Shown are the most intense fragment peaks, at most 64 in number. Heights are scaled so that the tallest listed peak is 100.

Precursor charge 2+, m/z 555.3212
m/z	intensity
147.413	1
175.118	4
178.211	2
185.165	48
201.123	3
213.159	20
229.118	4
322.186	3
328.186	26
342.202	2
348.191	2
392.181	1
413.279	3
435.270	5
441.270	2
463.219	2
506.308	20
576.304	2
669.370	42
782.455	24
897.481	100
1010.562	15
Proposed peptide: VLDLYALFR
Reliability: 99%
Mods: none
Calculated mass: 1108.6281 Da
Precursor error: -0.2 ppm
Share of listed intensity explained: 99%
Backbone bonds with an ion: 8 of 8
Observed mass: 1108.628 Da
Order taken from the database: none
Peaks accounted for: y1 (175.118) | a2 (185.165) | int(LD-CO) (201.123) | b2 (213.159) | int(LD) (229.118) | y2 (322.186) | b3 (328.186) | int(LDL) (342.202) | int(LYA) (348.191) | int(DLY) (392.181) | a4 (413.279) | y3 (435.270) | b4 (441.270) | int(DLYA) (463.219) | y4 (506.308) | y5 (669.370) | y6 (782.455) | y7 (897.481) | y8 (1010.562)

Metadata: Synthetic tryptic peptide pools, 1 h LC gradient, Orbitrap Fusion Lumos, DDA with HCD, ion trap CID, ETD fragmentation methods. Sample details: run type: standard; material: synthetic tryptic peptide pool. Fragmentation: HCD. Origin: chemical peptide synthesis.